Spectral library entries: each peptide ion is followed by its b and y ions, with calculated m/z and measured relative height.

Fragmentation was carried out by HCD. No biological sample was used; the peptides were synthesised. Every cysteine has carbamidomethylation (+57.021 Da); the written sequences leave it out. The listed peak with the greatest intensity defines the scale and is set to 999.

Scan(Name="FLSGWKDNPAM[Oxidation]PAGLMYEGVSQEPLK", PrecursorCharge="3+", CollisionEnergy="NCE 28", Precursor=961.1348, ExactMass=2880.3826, mass_to_charge=[147.113,261.160,357.250,486.292,523.259,558.777,614.351,632.295,701.383,716.340,744.851,800.451,801.393,809.911,834.414,857.473,883.429,948.445,948.457,986.515,1116.547,1149.579,1263.583,1280.619,1311.122,1311.604,1393.703,1450.725,1618.815], abundance=[155,487,601,168,127,270,107,397,617,375,348,197,235,774,120,836,217,565,565,692,326,999,760,766,179,321,198,573,897], annotation=["y1","b2","y3","y4","b9^2","b10^2","y5","b11^2","y6","b13^2","b14^2","y7","b15^2","y15^2","b7","y8","y16^2","b17^2","b8","y9","b10","y10","b11","y11","y24^2","b24^2","y12","y13","y15"])

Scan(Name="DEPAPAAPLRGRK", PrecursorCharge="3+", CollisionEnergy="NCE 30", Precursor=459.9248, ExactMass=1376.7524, mass_to_charge=[147.113,245.077,342.130,363.740,399.259,413.167,434.777,483.304,518.822,567.349,965.600], abundance=[8,135,23,5,12,9,30,955,197,999,4], annotation=["y1","b2","b3","y6^2","y7^2","b4","y8^2","y9^2","y10^2","y11^2","y9"])

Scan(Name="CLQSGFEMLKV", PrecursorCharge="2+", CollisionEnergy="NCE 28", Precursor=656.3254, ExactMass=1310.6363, mass_to_charge=[118.086,246.181,274.122,359.265,402.181,489.213,490.306,519.768,546.234,576.310,597.786,619.348,693.302,766.417,822.345,823.438,910.470,953.386,1038.529,1066.470,1151.613], abundance=[26,779,999,191,551,110,206,31,29,20,21,139,37,87,106,335,911,105,817,82,71], annotation=["y1","y2","b2","y3","b3","b4","y4","y9^2","b5","y10^2","b10^2","y5","b6","y6","b7","y7","y8","b8","y9","b9","y10"])

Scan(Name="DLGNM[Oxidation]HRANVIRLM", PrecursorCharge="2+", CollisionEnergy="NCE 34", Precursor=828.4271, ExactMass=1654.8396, mass_to_charge=[150.058,229.118,263.142,286.140,419.243,532.328,555.322,619.309,697.359,745.439,753.902,770.914,816.476], abundance=[235,342,161,87,199,163,631,213,413,117,226,999,393], annotation=["y1","b2","y2","b3","y3","y4","y9^2","b11^2","b12^2","y6","b13^2","y13^2","y7"])

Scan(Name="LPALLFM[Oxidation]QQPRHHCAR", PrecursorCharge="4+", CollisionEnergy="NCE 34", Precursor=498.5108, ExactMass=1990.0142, mass_to_charge=[175.119,211.144,246.156,272.126,282.181,311.824,340.656,395.265,406.187,446.208,467.233,495.231,508.349,531.262,532.926,543.246,570.621,594.300,595.291,606.308,626.651,668.809,680.305,742.343,798.885,855.427,890.946], abundance=[252,185,48,242,529,24,21,198,153,67,940,303,21,270,220,71,118,100,624,49,69,571,130,999,501,173,142], annotation=["y1","b2","y2","y4^2","b3","y7^3","y5^2","b4","y3","y10^3","y7^2","y11^3","b5","y8^2","y12^3","y4","y13^3","y14^3","y9^2","b15^3","y15^3","y10^2","y5","y11^2","y12^2","y13^2","y14^2"])

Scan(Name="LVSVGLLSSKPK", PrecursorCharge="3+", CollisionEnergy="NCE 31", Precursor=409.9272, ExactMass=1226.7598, mass_to_charge=[147.113,213.160,230.150,244.166,330.208,372.261,415.261,456.282,459.293,464.795,508.311,546.325,557.845,659.409,772.493,829.514,928.583], abundance=[209,323,48,416,118,104,231,66,215,74,279,999,53,682,74,887,52], annotation=["y1","b2","y4^2","y2","y6^2","y3","y8^2","b5","y4","y9^2","y10^2","y5","y11^2","y6","y7","y8","y9"])

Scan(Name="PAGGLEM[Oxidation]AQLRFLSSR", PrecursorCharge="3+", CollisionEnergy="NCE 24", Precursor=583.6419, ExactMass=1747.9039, mass_to_charge=[169.097,175.119,226.119,283.140,396.224,539.312,612.830,677.351,733.893,762.404,790.914,826.433], abundance=[252,39,51,42,39,64,57,147,75,146,999,493], annotation=["b2","y1","b3","b4","b5","y9^2","y10^2","y11^2","y12^2","y13^2","y14^2","y15^2"])

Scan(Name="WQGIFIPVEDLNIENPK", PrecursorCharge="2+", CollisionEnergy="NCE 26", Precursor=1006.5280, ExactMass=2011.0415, mass_to_charge=[147.113,244.166,315.145,358.208,372.167,485.251,487.251,600.335,632.319,634.330,690.872,714.378,745.403,827.462,849.459,913.488,941.524,942.489,1070.567,1071.532,1170.600,1185.594,1267.653,1380.737,1527.805,1640.889,1654.848,1697.911], abundance=[2,48,158,27,127,128,25,13,122,30,5,21,266,25,17,16,17,36,11,32,19,5,999,106,139,6,5,44], annotation=["y1","y2","b2","y3","b3","b4","y4","y5","b5","y11^2","y12^2","y6","b6","y7","y15^2","y16^2","b8","y8","b9","y9","y10","b10","y11","y12","y13","y14","b14","y15"])